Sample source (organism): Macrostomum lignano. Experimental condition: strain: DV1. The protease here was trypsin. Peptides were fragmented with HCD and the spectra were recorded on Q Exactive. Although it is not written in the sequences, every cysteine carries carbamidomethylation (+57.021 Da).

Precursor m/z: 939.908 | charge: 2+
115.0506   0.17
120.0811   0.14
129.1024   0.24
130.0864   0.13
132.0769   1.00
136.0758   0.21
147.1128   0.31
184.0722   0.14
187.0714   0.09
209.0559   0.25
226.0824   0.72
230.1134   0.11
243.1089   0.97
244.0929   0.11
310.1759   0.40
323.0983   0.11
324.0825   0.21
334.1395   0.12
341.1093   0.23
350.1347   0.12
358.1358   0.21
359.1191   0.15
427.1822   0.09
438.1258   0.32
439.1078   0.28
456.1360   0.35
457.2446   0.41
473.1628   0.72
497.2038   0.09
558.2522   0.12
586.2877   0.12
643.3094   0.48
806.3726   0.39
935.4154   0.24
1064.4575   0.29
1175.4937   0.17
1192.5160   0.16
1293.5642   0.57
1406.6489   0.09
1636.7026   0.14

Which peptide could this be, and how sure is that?
NQDDITQEEYGEFYK
Chance of being right: 0.99

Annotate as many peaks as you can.
F immonium 120.0811 | y1-H2O 129.1024 | y1-NH3 130.0864 | Y immonium 136.0758 | y1 147.1128 | GE internal 187.0714 | b2-NH3 226.0824 | TQ internal 230.1134 | b2 243.1089 | QD internal 244.0929 | y2 310.1759 | GEF internal 334.1395 | b3-NH3 341.1093 | EYG internal 350.1347 | b3 358.1358 | QDD internal 359.1191 | b4-NH3 456.1360 | y3 457.2446 | b4 473.1628 | YGEF internal 497.2038 | y4 586.2877 | y5 643.3094 | y6 806.3726 | y7 935.4154 | y8 1064.4575 | y9-NH3 1175.4937 | y9 1192.5160 | y10 1293.5642 | y11 1406.6489 | y13 1636.7026

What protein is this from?
Heat shock protein 90 (hsp90, A0A0M4HFL9), residues 286 to 300 (other genes whose proteins hold it: 2).

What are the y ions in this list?
y1, y2, y3, y4, y5, y6, y7, y8, y9, y10, y11 and y13.

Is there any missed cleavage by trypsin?
No missed sites.